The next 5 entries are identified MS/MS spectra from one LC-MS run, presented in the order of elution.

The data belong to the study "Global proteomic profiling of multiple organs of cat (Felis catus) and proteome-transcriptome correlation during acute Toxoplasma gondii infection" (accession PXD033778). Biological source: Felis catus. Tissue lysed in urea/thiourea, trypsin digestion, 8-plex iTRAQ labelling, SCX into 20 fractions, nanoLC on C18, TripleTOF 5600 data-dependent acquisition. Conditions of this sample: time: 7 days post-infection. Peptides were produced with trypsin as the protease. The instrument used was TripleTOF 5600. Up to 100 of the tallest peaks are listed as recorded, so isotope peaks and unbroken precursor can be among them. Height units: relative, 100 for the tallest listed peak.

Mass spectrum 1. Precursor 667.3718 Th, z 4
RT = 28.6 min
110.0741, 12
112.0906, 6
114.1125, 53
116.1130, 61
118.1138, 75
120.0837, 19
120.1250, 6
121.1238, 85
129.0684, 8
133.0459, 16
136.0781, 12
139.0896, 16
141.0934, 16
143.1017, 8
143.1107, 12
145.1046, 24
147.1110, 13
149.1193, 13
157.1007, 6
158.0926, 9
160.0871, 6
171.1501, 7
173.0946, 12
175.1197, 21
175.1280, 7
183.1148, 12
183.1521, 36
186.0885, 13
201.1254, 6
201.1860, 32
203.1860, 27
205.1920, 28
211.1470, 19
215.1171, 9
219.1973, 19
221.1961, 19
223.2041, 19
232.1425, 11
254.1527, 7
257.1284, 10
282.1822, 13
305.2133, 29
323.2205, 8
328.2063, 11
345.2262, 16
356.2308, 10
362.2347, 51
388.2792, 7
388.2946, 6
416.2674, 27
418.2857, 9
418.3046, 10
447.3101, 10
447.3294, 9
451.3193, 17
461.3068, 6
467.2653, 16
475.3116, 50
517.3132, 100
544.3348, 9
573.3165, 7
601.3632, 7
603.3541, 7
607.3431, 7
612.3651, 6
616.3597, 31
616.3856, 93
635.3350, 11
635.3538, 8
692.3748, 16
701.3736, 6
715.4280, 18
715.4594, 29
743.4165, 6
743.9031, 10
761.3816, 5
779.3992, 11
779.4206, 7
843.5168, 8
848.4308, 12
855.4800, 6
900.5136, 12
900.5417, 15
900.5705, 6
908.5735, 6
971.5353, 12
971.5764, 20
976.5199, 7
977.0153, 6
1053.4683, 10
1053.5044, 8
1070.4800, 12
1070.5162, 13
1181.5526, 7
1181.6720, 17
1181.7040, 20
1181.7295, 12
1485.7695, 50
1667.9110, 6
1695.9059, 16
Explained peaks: [(175.1197, "y1"), (232.1425, "y2"), (345.2262, "y3"), (416.2674, "y4"), (517.3132, "y5"), (616.3856, "y6"), (715.4594, "y7"), (843.5168, "y8"), (900.5136, "y9"), (971.5764, "y10"), (1181.7040, "y12"), (362.2347, "b1"), (475.3116, "b2"), (635.3538, "b3"), (692.3748, "b4"), (779.3992, "b5"), (1053.4683, "b7"), (1485.7695, "b8"), (1695.9059, "b10"), (976.5199, "b13++"), (158.0926, "y1-NH3"), (215.1171, "y2-NH3"), (761.3816, "b5-H2O"), (447.3294, "a2"), (607.3431, "a3"), (173.0946, "int TA"), (183.1148, "int VT-H2O"), (183.1521, "int PI-CO"), (186.0885, "int GQ"), (201.1254, "int VT"), (211.1470, "int PI"), (282.1822, "int PIA"), (467.2653, "int PIAGQ"), (305.2133, "cleaved tag"), (114.1125, "tag reporter"), (116.1130, "tag reporter"), (118.1138, "tag reporter"), (977.0153, "b13++ isotope")]
Best match: (itraq8)-GLC(cam)GSC(cam)NK(itraq8)PIAGQVVTALGR - very high, 99%
Modifications: an iTRAQ 8-plex tag on the N-terminus, carbamidomethylation on C3, carbamidomethylation on C6 and an iTRAQ 8-plex tag on K8
Elemental formula: C99[13C]14H196N34[15N]2O33S2
Monoisotopic mass: 2665.4617 Da
Bonds covered: 17 of 19
Species: Felis catus

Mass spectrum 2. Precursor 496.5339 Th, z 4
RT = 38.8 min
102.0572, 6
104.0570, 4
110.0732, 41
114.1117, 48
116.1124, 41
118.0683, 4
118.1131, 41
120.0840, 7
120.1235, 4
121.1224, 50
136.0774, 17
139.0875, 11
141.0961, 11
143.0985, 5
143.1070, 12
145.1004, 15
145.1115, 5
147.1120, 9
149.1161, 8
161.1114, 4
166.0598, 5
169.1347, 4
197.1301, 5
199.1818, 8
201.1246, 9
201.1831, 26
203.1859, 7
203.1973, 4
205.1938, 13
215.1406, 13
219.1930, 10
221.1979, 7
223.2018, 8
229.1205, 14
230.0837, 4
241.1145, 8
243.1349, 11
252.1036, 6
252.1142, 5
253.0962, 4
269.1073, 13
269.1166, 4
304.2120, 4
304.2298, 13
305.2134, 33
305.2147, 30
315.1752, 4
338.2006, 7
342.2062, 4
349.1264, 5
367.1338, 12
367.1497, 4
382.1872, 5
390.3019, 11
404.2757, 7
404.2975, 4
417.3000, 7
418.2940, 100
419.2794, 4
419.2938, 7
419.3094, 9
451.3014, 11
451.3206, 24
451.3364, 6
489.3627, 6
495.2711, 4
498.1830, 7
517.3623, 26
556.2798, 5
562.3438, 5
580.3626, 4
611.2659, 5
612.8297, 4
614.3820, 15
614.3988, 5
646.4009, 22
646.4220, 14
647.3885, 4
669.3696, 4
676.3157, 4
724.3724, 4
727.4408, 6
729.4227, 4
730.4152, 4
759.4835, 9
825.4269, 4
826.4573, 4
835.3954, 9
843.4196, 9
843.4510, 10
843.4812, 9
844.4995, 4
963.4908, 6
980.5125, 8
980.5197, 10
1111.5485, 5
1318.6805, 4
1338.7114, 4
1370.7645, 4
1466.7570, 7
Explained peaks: [(451.3206, "y1"), (614.3820, "y2"), (729.4227, "y3"), (843.4510, "y4"), (980.5125, "y5"), (1111.5485, "y6"), (556.2798, "y6++"), (612.8297, "y7++"), (669.3696, "y8++"), (1466.7570, "y9"), (418.2940, "b1"), (517.3623, "b2"), (646.4009, "b3"), (759.4835, "b4"), (825.4269, "y4-H2O"), (963.4908, "y5-NH3"), (390.3019, "a1"), (489.3627, "a2"), (367.1338, "int HND"), (495.2711, "int LLMH"), (110.0732, "immonium H"), (136.0774, "immonium Y"), (305.2134, "cleaved tag"), (114.1117, "tag reporter"), (116.1124, "tag reporter"), (118.1131, "tag reporter"), (121.1224, "tag reporter"), (419.2938, "b1 isotope")]
Best match: (itraq8)-LVELLMHNDYK(itraq8) - very high, 99%
Modifications: an iTRAQ 8-plex tag on the N-terminus and an iTRAQ 8-plex tag on K11
Elemental formula: C76[13C]14H147N21[15N]2O24S
Monoisotopic mass: 1982.1120 Da
Bonds covered: 10 of 10

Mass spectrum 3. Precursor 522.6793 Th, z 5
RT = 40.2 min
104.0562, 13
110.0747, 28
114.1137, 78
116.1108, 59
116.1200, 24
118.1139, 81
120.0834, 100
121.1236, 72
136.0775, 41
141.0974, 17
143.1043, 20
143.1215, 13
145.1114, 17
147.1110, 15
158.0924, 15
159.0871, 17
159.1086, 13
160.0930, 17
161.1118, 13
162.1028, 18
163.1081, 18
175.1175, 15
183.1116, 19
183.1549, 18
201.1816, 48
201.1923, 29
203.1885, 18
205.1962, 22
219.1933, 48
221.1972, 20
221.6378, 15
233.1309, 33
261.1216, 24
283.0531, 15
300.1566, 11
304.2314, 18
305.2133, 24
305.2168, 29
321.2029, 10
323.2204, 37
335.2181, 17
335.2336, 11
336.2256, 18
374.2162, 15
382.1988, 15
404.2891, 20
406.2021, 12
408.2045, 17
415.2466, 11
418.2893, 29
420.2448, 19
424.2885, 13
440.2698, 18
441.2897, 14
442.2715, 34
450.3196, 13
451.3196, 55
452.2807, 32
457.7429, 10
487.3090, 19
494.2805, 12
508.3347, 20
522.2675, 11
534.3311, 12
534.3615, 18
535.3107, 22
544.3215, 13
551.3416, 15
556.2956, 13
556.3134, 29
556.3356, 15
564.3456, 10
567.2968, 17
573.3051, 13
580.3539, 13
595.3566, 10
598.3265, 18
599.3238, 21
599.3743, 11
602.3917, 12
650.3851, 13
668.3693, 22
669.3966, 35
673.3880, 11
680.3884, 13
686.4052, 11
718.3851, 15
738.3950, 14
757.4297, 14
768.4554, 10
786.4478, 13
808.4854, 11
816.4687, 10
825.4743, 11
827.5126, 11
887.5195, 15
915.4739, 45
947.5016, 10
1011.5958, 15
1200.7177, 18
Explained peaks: [(451.3196, "y1"), (825.4743, "y4"), (673.3880, "y8++"), (442.2715, "b1"), (221.6378, "b1++"), (556.3134, "b2"), (669.3966, "b3"), (915.4739, "b5"), (567.2968, "b7++"), (680.3884, "y3-NH3"), (136.0775, "immonium Y"), (305.2133, "cleaved tag"), (114.1137, "tag reporter"), (116.1108, "tag reporter"), (116.1200, "tag reporter"), (118.1139, "tag reporter")]
Best match: (itraq8)-HNIMDFAMPYFIQVM(ox)K(itraq8) - high, 85%; none of these - very low, 15%
Modifications: an iTRAQ 8-plex tag on the N-terminus, oxidation on M15 and an iTRAQ 8-plex tag on K16
Elemental formula: C106[13C]14H185N27[15N]2O29S3
Monoisotopic mass: 2608.3466 Da
Bonds covered: 8 of 15
Species: Felis catus

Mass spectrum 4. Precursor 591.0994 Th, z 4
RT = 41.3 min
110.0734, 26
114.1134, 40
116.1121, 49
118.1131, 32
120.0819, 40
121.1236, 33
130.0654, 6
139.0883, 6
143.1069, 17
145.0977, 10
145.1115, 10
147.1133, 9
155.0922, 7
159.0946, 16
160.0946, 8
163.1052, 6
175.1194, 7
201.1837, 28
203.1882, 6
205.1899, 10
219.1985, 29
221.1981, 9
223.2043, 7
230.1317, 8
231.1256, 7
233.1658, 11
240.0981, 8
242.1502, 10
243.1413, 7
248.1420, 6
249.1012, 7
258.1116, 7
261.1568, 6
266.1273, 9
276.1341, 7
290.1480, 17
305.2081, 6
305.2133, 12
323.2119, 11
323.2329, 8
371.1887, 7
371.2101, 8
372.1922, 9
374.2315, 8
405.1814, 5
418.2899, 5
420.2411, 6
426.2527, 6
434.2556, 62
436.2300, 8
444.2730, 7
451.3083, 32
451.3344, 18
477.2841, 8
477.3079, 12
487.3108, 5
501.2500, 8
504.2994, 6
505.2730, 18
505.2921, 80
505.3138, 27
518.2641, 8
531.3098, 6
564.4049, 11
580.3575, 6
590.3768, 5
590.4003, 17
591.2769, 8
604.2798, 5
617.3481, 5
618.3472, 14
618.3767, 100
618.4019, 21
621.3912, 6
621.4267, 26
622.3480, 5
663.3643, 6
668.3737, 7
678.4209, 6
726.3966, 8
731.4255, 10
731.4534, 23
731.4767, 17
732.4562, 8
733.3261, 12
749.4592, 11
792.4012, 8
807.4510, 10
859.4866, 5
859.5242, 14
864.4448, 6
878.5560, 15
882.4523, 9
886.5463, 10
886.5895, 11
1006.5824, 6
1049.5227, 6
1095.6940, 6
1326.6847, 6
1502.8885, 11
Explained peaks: [(564.4049, "y2"), (621.4267, "y3"), (886.5463, "y5"), (1502.8885, "y10"), (434.2556, "b1"), (505.2921, "b2"), (618.3767, "b3"), (731.4534, "b4"), (859.5242, "b5"), (1006.5824, "b6"), (731.4767, "y4-H2O"), (807.4510, "y11-NH3++"), (436.2300, "int HQGI"), (518.2641, "int QFLE"), (110.0734, "immonium H"), (305.2133, "cleaved tag"), (114.1134, "tag reporter"), (116.1121, "tag reporter"), (118.1131, "tag reporter"), (732.4562, "b4 isotope")]
Best match: (itraq8)-EALIQFLEQVHQGIK(itraq8) - very high, 99%
Modifications: an iTRAQ 8-plex tag on the N-terminus and an iTRAQ 8-plex tag on K15
Elemental formula: C94[13C]14H177N27[15N]2O29
Monoisotopic mass: 2360.3677 Da
Bonds covered: 9 of 14
Species: Felis catus

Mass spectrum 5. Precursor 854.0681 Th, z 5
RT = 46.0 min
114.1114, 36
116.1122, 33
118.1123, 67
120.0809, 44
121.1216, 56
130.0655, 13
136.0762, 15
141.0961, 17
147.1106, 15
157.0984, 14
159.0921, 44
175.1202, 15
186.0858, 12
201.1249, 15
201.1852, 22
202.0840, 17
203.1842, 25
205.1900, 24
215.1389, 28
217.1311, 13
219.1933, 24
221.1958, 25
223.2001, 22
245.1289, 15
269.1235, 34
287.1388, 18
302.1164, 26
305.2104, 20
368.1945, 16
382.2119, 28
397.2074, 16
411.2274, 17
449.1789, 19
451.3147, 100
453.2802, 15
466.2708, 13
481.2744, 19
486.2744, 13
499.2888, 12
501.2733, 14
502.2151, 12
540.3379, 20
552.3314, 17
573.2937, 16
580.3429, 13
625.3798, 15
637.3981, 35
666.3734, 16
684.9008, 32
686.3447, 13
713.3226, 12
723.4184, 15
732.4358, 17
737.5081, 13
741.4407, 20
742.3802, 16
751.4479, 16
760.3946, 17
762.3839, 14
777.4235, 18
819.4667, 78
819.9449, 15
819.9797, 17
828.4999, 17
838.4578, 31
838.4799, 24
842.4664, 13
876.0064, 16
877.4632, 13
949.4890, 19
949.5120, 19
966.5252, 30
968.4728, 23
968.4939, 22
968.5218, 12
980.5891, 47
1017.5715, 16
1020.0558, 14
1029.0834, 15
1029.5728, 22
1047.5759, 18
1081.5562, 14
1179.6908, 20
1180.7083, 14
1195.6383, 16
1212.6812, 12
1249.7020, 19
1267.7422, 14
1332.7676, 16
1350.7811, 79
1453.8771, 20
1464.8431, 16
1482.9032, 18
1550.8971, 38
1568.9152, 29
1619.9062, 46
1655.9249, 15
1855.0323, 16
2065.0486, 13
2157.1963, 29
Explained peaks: [(451.3147, "y1"), (637.3981, "y2"), (751.4479, "y3"), (838.4799, "y4"), (966.5252, "y5"), (1212.6812, "y7"), (737.5081, "b1"), (980.5891, "b3"), (540.3379, "b4++"), (1267.7422, "b6"), (684.9008, "b7++"), (741.4407, "b8++"), (1568.9152, "b9"), (1655.9249, "b10"), (1029.0834, "b14++"), (411.2274, "y4-NH3++"), (949.5120, "y5-NH3"), (1047.5759, "y6-H2O"), (1195.6383, "y7-NH3"), (625.3798, "b6-H2O++"), (1350.7811, "b7-H2O"), (1464.8431, "b8-NH3"), (732.4358, "b8-H2O++"), (1550.8971, "b9-H2O"), (819.4667, "b10-H2O++"), (876.0064, "b11-H2O++"), (1020.0558, "b14-H2O++"), (449.1789, "int WDF"), (159.0921, "immonium W"), (305.2104, "cleaved tag"), (114.1114, "tag reporter"), (116.1122, "tag reporter"), (118.1123, "tag reporter"), (121.1216, "tag reporter")]
Best match: (itraq8)-K(itraq8)QDVTSTLSSISSNVVGQTLVWDFVQSNWK(itraq8) - very high, 99%
Modifications: an iTRAQ 8-plex tag on the N-terminus, an iTRAQ 8-plex tag on K1 and an iTRAQ 8-plex tag on K30
Elemental formula: C170[13C]21H305N48[15N]3O58
Monoisotopic mass: 4265.3100 Da
Bonds covered: 15 of 29
Species: Felis catus